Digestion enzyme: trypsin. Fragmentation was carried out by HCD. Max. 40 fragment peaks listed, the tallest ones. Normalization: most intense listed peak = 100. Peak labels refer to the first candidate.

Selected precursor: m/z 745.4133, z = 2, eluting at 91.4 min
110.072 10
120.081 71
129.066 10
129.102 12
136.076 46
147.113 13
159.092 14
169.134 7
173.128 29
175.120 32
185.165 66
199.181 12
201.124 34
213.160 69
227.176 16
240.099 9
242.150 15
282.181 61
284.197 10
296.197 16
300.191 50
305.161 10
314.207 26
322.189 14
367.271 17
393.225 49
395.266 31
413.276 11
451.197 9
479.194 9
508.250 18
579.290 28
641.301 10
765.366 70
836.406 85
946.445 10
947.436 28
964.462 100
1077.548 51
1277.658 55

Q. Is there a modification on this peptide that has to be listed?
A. No, there is none to report.

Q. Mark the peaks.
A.
120.081  imm F
159.092  imm W
173.128  int LS-CO
175.120  y1
185.165  a2
199.181  int LI-CO
201.124  int LS
213.160  b2
227.176  int LI
242.150  int IQ
282.181  b3-H2O
296.197  int LSL-H2O
300.191  b3
305.161  y2-NH3
314.207  int LSL
322.189  y2
393.225  y3
395.266  b4-H2O
413.276  b4
508.250  y4
579.290  y5
765.366  y6
836.406  y7
946.445  y8-H2O
947.436  y8-NH3
964.462  y8
1077.548  y9
1277.658  y11

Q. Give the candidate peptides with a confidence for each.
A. VLSLIQAWADAFR
Match probability: 99%